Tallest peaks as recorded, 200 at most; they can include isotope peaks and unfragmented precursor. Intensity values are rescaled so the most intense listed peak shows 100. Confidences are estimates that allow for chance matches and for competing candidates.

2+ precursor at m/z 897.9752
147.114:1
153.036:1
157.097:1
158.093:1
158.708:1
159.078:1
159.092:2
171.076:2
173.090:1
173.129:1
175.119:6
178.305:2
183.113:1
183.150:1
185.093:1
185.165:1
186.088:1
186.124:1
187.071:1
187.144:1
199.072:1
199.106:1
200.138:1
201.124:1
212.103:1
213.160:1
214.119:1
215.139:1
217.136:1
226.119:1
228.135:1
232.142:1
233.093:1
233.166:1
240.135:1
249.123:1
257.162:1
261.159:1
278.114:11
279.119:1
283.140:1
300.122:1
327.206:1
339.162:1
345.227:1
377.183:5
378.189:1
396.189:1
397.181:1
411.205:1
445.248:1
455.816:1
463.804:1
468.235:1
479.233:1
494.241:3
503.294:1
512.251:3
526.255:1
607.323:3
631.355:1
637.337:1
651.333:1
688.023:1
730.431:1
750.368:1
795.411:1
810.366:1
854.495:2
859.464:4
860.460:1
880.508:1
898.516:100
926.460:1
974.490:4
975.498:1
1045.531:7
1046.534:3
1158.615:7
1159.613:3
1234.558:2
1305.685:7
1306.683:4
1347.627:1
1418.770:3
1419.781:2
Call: YNVLFIADEVQTGLGR
Assignment confidence: confident
Modified residues: none
Formula: C81H127N21O25
Calculated mass: 1793.9312 Da
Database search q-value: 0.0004
Peak assignments:
b2	278.114
y12	1305.685
y10	1045.531
y11	1158.615
y1	175.119
b3	377.183
y8	859.464
y9	974.490
y12 isotope	1306.683
y11 isotope	1159.613
y10 isotope	1046.534
y13	1418.770
y13 isotope	1419.781
NV internal	214.119
LF internal	261.159
VL-CO internal	185.165
y6	631.355
VL internal	213.160
b2 isotope	279.119
NVL internal	327.206
y9 isotope	975.498
LF-CO internal	233.166
y5	503.294
y8 isotope	860.460
NV-CO internal	186.124
VQ internal	228.135
y9-NH3 2+	479.233
y2	232.142
y3	345.227
b5	637.337
b3 isotope	378.189
TG internal	159.078
y1-NH3	158.093
AD internal	187.071

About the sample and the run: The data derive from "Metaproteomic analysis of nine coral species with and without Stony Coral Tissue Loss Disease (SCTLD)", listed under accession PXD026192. The sample: organism: Pseudodiploria strigosa; material: coral nubbin (tissue with skeleton). The enzyme used for digestion was trypsin. Data acquired on Orbitrap Fusion Lumos.